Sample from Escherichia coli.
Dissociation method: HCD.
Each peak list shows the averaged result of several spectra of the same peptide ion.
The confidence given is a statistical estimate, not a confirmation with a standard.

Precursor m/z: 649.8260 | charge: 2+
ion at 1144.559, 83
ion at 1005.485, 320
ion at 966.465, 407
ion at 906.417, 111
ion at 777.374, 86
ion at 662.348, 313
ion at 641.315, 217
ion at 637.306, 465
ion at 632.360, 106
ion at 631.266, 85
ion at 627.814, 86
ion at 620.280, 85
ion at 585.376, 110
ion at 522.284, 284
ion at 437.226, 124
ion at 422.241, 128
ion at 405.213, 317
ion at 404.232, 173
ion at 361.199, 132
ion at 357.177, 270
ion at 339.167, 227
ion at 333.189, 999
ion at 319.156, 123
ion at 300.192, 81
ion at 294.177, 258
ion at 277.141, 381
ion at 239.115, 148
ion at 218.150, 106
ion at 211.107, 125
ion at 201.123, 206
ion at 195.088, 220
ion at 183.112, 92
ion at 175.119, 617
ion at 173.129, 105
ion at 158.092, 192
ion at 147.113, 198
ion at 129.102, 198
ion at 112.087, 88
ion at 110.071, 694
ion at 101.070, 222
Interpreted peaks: 110.07 -> immonium H | 112.09 -> immonium R-NH3 | 158.09 -> y1-NH3 | 175.12 -> y1 | 277.14 -> b2-NH3 | 319.16 -> b5 2+ | 333.19 -> y3 | 522.28 -> b4 | 620.28 -> b5-NH3 | 637.31 -> b5 | 641.32 -> precursor-NH3 2+ | 662.35 -> y6 | 777.37 -> y7 | 906.42 -> y8 | 966.47 -> b8 | 1005.49 -> y9 | 1144.56 -> y10-NH3
Leading candidate: HRVEDITDGTR
Conf.: high
Explained intensity: 60%
Backbone bonds with an ion: 6 of 10
Order not shown by the fragments: H1-R2, I6-D8, G9-T10